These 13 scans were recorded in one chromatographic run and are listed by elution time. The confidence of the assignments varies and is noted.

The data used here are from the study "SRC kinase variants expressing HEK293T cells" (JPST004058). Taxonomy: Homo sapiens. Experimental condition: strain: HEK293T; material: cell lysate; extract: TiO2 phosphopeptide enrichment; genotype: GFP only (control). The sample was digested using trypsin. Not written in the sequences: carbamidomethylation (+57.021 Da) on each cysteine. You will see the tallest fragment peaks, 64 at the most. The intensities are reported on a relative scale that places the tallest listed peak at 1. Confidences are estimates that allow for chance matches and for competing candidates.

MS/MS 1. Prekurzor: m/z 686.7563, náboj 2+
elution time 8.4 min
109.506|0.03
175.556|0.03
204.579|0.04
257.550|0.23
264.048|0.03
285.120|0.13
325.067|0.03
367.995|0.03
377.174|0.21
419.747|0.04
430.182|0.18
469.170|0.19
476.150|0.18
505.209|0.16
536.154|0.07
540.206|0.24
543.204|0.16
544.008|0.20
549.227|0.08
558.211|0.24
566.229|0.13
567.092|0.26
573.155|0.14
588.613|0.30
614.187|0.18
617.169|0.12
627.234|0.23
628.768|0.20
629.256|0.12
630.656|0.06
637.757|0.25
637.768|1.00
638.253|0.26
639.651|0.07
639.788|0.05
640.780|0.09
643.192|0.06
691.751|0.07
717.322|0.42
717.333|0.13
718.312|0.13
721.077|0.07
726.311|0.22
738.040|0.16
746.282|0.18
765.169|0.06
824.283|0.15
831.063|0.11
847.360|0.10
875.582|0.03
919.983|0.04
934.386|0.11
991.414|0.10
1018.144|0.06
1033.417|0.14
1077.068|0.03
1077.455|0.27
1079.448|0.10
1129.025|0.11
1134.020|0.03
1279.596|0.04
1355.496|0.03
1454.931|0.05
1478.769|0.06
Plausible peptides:
1. GSAS[Phospho]GSEPAGDSDR - 40%
2. GS[Phospho]ASGSEPAGDSDR - 40%
3. GSASGS[Phospho]EPAGDSDR - 10%
Positional isomers that this scan does not fully resolve.
Organism: Homo sapiens
Assignments for the leading candidate: b(4)-H3PO4 (285.120) | y(3) (377.174) | int(PAGDSD) (543.204) | y(5) (549.227) | b(7)-H3PO4 (558.211) | precursor-H3PO4(2+) (637.768) | y(7) (717.322) | b(9)-H3PO4 (726.311) | b(9) (824.283)

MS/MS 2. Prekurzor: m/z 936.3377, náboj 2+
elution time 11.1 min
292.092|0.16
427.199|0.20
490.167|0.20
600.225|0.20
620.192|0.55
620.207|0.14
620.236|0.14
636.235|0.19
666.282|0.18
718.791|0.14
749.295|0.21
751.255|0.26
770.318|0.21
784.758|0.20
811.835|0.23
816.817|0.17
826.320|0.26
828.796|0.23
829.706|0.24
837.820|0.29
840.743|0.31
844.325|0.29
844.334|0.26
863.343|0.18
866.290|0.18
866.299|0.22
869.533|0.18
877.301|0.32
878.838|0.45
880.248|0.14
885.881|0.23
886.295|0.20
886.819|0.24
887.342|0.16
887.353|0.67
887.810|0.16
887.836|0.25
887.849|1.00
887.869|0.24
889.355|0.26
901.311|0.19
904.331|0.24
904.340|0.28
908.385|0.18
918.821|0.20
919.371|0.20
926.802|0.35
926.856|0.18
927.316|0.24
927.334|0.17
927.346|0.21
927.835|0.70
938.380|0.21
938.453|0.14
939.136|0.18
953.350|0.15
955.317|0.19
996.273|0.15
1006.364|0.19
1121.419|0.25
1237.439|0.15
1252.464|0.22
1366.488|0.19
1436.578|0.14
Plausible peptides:
1. SM[Oxidation]GSQEDDSGNKPSS[Phospho]YS - 40%
2. SM[Oxidation]GSQEDDSGNKPSSY[Phospho]S - 35%
3. SM[Oxidation]GSQEDDSGNKPSSYS[Phospho] - 10%
4. SM[Oxidation]GSQEDDSGNKPS[Phospho]SYS - 10%
Positional isomers that this scan does not fully resolve.
Organism: Homo sapiens
Assignments for the leading candidate: b(3) (292.092) | b(5)-NH3 (490.167) | y(5) (620.192) | b(6) (636.235) | b(14)(2+) (718.791) | b(7) (751.255) | y(15)-H3PO4(2+) (770.318) | y(7)-H2O (844.325) | b(8) (866.290) | precursor-H3PO4(2+) (887.342) | precursor-H3PO4(2+) 13C (887.836) | precursor-CH4SO(2+) (904.340) | y(8) (919.371) | precursor-H2O(2+) (927.334) | precursor-NH3(2+) (927.835) | y(10) (1121.419) | b(12) (1252.464) | b(14) (1436.578)

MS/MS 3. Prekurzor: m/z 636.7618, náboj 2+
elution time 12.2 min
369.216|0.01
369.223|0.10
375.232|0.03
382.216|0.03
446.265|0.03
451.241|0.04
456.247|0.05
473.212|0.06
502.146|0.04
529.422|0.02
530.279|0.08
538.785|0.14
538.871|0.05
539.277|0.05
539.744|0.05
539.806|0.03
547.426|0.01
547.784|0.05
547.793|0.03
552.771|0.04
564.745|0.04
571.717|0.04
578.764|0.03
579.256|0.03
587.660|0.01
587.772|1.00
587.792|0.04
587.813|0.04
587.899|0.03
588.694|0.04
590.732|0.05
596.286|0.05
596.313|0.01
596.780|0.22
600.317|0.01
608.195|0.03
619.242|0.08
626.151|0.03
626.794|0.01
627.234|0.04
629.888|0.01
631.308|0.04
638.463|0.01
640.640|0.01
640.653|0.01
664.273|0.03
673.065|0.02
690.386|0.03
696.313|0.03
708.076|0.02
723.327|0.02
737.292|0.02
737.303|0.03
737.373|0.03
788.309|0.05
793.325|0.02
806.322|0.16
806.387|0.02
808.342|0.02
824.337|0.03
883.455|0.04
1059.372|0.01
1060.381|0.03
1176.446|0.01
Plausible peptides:
1. GRS[Phospho]VEQS[Phospho]PPR - 99%
Backbone bonds with an ion: 5 of 9
Organism: Homo sapiens
Assignments: y(3) (369.223) | b(4)-H3PO4 (382.216) | precursor-H3PO4(2+) (587.772) | y(5) (664.273) | b(6) (737.303) | y(6) (793.325) | b(7)-H3PO4 (806.322) | y(8) (1059.372)

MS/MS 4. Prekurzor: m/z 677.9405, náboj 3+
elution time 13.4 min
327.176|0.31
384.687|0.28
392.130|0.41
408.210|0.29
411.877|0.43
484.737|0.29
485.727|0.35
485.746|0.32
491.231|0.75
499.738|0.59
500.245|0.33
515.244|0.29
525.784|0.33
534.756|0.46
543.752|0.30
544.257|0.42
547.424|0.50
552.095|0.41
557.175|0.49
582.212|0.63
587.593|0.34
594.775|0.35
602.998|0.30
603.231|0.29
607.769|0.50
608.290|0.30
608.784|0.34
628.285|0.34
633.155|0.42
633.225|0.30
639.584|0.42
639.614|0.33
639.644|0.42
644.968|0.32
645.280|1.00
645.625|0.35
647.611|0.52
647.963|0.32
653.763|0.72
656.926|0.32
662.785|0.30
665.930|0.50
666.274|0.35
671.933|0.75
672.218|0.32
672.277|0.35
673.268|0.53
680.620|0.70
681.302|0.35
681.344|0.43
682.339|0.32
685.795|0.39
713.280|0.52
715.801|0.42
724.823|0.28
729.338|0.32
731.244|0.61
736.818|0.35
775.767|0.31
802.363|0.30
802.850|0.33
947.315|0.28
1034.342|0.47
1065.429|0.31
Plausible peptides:
1. RGGHSSVSTESESS[Phospho]SFHSS - 50%
2. RGGHSSVSTESES[Phospho]SSFHSS - 20%
3. RGGHSSVSTESESSS[Phospho]FHSS - 20%
4. RGGHSSVSTESESSSFHS[Phospho]S - 5%
Positional isomers that this scan does not fully resolve.
Organism: Homo sapiens
Assignments for the leading candidate: b(8)(2+) (384.687) | b(4) (408.210) | b(10)-NH3(2+) (491.231) | b(10)(2+) (499.738) | b(12)(2+) (607.769) | precursor-H3PO4(3+) (645.280) | precursor-H2O(3+) (671.933) | precursor-NH3(3+) (672.277) | b(7) (681.344) | b(14)-H3PO4(2+) (685.795) | y(6) (731.244) | b(16)-H3PO4(2+) (802.850) | y(8) (947.315) | y(9) (1034.342) | y(10)-H3PO4 (1065.429)

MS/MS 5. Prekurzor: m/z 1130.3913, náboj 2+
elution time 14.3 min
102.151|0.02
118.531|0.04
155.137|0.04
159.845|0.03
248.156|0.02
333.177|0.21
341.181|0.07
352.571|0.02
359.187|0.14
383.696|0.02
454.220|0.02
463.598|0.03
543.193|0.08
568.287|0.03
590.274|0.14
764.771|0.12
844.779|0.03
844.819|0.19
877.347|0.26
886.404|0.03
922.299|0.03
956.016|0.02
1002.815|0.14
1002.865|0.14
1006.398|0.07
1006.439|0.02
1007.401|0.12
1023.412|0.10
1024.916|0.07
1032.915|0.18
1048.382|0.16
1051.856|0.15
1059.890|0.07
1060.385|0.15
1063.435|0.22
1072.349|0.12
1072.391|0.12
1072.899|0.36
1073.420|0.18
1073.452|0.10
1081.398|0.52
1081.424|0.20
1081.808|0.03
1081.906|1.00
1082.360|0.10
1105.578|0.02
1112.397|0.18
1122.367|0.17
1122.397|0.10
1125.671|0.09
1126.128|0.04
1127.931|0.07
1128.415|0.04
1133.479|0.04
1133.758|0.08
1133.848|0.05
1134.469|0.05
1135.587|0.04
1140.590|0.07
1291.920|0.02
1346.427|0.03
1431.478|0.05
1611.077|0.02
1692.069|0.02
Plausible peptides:
1. TGVTS[Phospho]TSDS[Phospho]EEEGDDQEGEK - 35%
2. TGVTST[Phospho]SDS[Phospho]EEEGDDQEGEK - 15%
3. T[Phospho]GVTSTSDS[Phospho]EEEGDDQEGEK - 10%
4. TGVTSTS[Phospho]DS[Phospho]EEEGDDQEGEK - 10%
Positional isomers that this scan does not fully resolve.
Assignments for the leading candidate: y(3) (333.177) | b(4)-H2O (341.181) | b(4) (359.187) | y(5) (590.274) | y(8) (877.347) | y(9) (1006.398) | precursor-H3PO4(2+) (1081.398) | precursor-H3PO4(2+) 13C (1081.906) | y(12) (1431.478)

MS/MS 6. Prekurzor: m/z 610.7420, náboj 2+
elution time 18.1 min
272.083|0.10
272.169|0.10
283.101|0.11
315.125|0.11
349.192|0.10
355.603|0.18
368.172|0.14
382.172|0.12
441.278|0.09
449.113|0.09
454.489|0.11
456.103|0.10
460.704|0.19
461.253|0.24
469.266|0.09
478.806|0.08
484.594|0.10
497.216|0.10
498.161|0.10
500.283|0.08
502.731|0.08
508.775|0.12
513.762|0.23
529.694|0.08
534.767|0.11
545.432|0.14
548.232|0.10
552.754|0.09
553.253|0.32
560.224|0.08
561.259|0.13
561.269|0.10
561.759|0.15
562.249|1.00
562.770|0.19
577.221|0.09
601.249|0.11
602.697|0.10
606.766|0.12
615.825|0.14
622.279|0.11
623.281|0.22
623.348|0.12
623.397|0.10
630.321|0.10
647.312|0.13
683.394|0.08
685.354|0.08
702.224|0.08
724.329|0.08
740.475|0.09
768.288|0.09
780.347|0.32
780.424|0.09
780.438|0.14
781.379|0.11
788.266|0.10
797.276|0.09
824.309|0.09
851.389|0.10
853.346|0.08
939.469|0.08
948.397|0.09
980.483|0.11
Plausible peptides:
1. TTS[Phospho]AGTGGM[Oxidation]WR - 55%
2. TT[Phospho]SAGTGGM[Oxidation]WR - 20%
3. T[Phospho]TSAGTGGM[Oxidation]WR - 15%
Positional isomers that this scan does not fully resolve.
Organism: Homo sapiens
Assignments for the leading candidate: y(9)-H3PO4(2+) (460.704) | b(5) (498.161) | y(4)-NH3 (548.232) | y(10)(2+) (560.224) | precursor-H3PO4(2+) (561.759) | y(5) (622.279) | y(7) (780.347) | y(8) (851.389) | b(10)-H3PO4 (948.397)

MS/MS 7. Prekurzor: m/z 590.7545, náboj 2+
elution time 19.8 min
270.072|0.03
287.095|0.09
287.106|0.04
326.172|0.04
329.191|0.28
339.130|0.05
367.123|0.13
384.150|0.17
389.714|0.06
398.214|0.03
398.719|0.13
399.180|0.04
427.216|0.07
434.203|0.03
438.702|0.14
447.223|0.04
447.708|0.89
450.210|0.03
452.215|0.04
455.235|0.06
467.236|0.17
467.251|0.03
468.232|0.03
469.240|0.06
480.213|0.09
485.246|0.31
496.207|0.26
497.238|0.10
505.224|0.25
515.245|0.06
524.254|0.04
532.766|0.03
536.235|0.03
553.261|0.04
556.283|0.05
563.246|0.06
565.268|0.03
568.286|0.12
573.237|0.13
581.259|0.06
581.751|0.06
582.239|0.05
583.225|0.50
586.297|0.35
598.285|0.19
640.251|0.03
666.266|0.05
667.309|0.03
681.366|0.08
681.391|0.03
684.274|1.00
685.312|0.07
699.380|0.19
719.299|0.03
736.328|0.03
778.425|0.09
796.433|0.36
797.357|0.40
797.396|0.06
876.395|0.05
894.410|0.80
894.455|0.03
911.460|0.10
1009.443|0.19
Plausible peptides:
1. GNDPLTSS[Phospho]PGR - 98%
Backbone bonds with an ion: 7 of 10
Organism: Homo sapiens
Assignments: b(3)-NH3 (270.072) | b(3) (287.095) | int(DPL) (326.172) | y(3) (329.191) | b(4)-NH3 (367.123) | b(4) (384.150) | y(4)-H3PO4 (398.214) | y(8)-H3PO4(2+) (398.719) | y(7)(2+) (399.180) | int(DPLT) (427.216) | y(8)-H2O(2+) (438.702) | y(8)(2+) (447.708) | a(5) (469.240) | b(5)-NH3 (480.213) | y(5)-H3PO4 (485.246) | y(9)-H2O(2+) (496.207) | b(5) (497.238) | y(9)(2+) (505.224) | b(6)-NH3 (581.259) | precursor-H2O(2+) (581.751) | precursor-NH3(2+) (582.239) | y(5) (583.225) | y(6)-H3PO4 (586.297) | b(6) (598.285) | y(6)-H2O (666.266) | b(7)-H2O (667.309) | y(6) (684.274) | b(7) (685.312) | y(7)-H3PO4 (699.380) | y(8)-H3PO4 (796.433) | y(7) (797.357) | y(8)-H2O (876.395) | y(8) (894.410) | y(9)-H3PO4 (911.460) | y(9) (1009.443)

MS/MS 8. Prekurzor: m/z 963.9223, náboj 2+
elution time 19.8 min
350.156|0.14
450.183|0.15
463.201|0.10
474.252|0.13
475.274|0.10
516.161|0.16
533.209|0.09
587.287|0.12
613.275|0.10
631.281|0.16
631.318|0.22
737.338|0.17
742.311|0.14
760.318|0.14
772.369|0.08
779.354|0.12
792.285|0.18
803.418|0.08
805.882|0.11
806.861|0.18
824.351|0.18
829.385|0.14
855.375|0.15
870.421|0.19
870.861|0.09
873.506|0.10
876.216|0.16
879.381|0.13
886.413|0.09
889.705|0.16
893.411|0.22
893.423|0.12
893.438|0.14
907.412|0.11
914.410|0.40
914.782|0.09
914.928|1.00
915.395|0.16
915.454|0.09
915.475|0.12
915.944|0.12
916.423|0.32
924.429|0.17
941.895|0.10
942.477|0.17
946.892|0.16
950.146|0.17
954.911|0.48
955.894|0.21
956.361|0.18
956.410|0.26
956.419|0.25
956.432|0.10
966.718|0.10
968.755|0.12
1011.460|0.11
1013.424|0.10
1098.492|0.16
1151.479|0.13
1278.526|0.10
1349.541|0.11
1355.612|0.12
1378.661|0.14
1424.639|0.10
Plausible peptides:
1. NSNFSVQHPSSTS[Phospho]PTEK - 60%
2. NSNFSVQHPSS[Phospho]TSPTEK - 15%
3. NSNFSVQHPSST[Phospho]SPTEK - 5%
4. NSNFSVQHPS[Phospho]STSPTEK - 5%
Positional isomers that this scan does not fully resolve.
Organism: Homo sapiens
Assignments for the leading candidate: b(4) (463.201) | y(4) (474.252) | b(5)-NH3 (533.209) | b(6)-H2O (631.281) | y(6) (742.311) | b(7)-NH3 (760.318) | a(8) (886.413) | b(8) (914.410) | precursor-H3PO4(2+) (914.928) | y(9)-H3PO4 (915.454) | precursor-H2O(2+) (954.911) | b(9) (1011.460) | y(9) (1013.424) | b(10) (1098.492) | y(11) (1278.526) | b(13)-H3PO4 (1355.612)

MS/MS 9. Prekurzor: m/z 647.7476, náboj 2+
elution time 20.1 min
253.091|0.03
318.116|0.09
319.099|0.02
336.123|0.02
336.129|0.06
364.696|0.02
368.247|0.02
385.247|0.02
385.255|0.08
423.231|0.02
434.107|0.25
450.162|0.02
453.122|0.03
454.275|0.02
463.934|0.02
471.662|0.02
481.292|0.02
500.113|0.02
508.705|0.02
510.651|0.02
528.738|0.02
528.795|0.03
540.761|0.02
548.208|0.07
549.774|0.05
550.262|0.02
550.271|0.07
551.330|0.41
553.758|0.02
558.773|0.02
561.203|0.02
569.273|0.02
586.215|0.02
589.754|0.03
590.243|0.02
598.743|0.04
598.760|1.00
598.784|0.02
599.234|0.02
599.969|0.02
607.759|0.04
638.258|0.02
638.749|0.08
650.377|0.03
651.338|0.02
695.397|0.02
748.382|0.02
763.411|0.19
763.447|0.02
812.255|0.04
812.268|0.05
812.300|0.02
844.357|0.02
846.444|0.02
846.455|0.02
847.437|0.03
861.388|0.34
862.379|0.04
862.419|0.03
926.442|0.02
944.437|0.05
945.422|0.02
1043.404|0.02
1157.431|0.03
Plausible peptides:
1. HDT[Phospho]PDPS[Phospho]PLR - 99%
Backbone bonds with an ion: 4 of 9
Organism: Homo sapiens
Assignments: b(2) (253.091) | b(3)-H3PO4 (336.129) | y(3) (385.255) | b(3) (434.107) | y(4)-H3PO4 (454.275) | b(5)-H3PO4 (548.208) | y(5)-H3PO4 (551.330) | precursor-H3PO4(2+) (598.760) | precursor-H2O(2+) (638.749) | y(7)-H3PO4 (763.411) | b(7)-H3PO4 (812.255) | y(7)-NH3 (844.357) | y(7) (861.388) | y(8)-H3PO4 (944.437) | y(9) (1157.431)

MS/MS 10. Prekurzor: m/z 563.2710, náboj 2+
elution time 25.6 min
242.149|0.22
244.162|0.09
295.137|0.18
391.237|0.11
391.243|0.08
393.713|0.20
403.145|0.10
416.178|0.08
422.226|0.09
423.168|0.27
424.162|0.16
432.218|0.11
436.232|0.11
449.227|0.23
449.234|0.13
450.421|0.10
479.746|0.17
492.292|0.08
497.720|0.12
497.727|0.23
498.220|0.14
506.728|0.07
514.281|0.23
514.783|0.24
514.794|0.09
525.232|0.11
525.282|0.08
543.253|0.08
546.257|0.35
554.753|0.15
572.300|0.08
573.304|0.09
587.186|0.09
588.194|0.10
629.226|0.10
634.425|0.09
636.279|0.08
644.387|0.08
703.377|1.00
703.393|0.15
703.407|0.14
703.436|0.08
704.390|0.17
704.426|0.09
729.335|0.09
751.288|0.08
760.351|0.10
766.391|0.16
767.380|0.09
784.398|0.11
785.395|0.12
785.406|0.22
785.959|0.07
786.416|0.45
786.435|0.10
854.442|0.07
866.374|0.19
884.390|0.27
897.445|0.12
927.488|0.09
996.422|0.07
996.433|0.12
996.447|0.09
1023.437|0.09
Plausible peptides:
1. LQT[Phospho]PNTFPK - 99%
Backbone bonds with an ion: 5 of 8
Organism: Homo sapiens
Assignments: b(2) (242.149) | y(2) (244.162) | y(3) (391.237) | y(7)-H3PO4(2+) (393.713) | b(3) (423.168) | y(8)-H2O(2+) (497.720) | y(8)-NH3(2+) (498.220) | y(8)(2+) (506.728) | precursor-H3PO4(2+) (514.281) | precursor-H3PO4(2+) 13C (514.783) | precursor-NH3(2+) (554.753) | y(6) (703.377) | b(7)-H3PO4 (784.398) | y(7)-H3PO4 (786.416) | y(7)-H2O (866.374) | y(7) (884.390)

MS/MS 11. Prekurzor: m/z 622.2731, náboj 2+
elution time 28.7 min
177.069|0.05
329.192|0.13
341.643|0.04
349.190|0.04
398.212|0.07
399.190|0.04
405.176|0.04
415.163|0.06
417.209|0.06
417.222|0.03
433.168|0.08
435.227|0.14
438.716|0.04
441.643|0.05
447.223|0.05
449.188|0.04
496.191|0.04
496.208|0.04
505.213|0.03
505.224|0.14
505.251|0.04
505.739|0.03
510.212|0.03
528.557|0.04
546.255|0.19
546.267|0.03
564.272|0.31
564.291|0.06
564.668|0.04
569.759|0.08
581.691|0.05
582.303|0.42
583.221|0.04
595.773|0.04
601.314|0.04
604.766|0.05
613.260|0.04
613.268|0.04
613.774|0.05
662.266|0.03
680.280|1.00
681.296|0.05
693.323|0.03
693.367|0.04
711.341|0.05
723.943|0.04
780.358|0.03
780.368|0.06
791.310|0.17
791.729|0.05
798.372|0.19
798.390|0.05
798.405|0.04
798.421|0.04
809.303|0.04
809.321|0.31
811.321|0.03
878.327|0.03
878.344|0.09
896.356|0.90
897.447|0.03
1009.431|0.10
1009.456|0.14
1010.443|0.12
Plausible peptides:
1. SFLSEPSS[Phospho]PGR - 99%
Backbone bonds with an ion: 7 of 10
Organism: Homo sapiens
Assignments: y(3) (329.192) | y(4)-H3PO4 (398.212) | b(4)-H2O (417.209) | b(4) (435.227) | y(4) (496.191) | y(9)-H2O(2+) (496.208) | y(9)(2+) (505.224) | b(5)-H2O (546.255) | b(5) (564.272) | y(10)-H2O(2+) (569.759) | y(6)-H3PO4 (582.303) | y(5) (583.221) | precursor-H2O(2+) (613.268) | precursor-H2O(2+) 13C (613.774) | y(6)-H2O (662.266) | y(6) (680.280) | y(7)-H3PO4 (711.341) | y(7)-H2O (791.310) | y(8)-H3PO4 (798.372) | y(7) (809.321) | y(8)-H2O (878.344) | y(8) (896.356) | y(9) (1009.431) | y(9) 13C (1010.443)

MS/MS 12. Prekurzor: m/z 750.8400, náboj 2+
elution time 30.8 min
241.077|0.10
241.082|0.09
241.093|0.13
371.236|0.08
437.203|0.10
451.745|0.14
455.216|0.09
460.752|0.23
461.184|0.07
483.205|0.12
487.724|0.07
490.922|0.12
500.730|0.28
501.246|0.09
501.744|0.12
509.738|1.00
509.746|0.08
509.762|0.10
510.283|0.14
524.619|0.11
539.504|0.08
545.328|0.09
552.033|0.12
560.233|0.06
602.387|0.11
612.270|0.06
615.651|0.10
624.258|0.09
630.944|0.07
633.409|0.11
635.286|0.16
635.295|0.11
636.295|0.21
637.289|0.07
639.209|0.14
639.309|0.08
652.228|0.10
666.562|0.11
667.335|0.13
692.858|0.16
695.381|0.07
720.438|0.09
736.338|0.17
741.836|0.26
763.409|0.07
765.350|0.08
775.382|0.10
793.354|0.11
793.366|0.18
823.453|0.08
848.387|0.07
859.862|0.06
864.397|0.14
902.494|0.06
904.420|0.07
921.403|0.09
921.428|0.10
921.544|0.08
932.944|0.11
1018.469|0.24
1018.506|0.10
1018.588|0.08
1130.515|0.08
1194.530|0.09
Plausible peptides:
1. [Gln->pyro-Glu]-QLEEPGAGTPS[Phospho]PVR - 95%
Backbone bonds with an ion: 7 of 13
Assignments: y(3) (371.236) | a(4) (455.216) | y(10)-H3PO4(2+) (460.752) | b(4) (483.205) | y(10)-H2O(2+) (500.730) | y(10)(2+) (509.738) | y(5) (635.295) | b(6) (637.289) | y(7)-H3PO4 (695.381) | y(6) (736.338) | precursor-H2O(2+) (741.836) | b(8) (765.350) | y(7) (793.366) | y(9)-H3PO4 (823.453) | b(9)-H2O (848.387) | y(8) (864.397) | y(9) (921.428) | y(10) (1018.469)

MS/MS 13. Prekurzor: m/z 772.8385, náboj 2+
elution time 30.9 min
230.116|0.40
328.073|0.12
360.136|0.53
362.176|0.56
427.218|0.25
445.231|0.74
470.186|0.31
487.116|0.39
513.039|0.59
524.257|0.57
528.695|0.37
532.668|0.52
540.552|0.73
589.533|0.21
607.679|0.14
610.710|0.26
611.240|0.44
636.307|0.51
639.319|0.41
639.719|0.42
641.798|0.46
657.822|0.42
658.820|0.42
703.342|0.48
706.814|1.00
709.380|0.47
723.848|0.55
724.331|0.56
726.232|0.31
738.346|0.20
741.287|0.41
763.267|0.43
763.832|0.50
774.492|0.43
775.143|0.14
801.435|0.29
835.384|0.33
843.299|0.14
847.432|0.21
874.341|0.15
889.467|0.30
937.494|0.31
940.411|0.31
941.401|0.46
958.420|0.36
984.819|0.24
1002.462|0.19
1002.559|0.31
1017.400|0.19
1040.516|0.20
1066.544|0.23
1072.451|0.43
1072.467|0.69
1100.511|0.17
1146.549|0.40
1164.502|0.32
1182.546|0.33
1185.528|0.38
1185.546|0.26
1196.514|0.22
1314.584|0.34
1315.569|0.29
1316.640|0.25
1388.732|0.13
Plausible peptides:
1. ETEISLKDS[Phospho]TLDN - 65%
2. ETEISLKDST[Phospho]LDN - 15%
3. ETEIS[Phospho]LKDSTLDN - 10%
Positional isomers that this scan does not fully resolve.
Organism: Homo sapiens
Assignments for the leading candidate: b(3) (360.136) | b(12)-H3PO4(2+) (657.822) | b(12)(2+) (706.814) | precursor-H3PO4(2+) (723.848) | y(6)-H2O (726.232) | precursor-H2O(2+) (763.832) | b(7) (801.435) | y(9) (1072.451) | y(10) (1185.546) | y(11) (1314.584)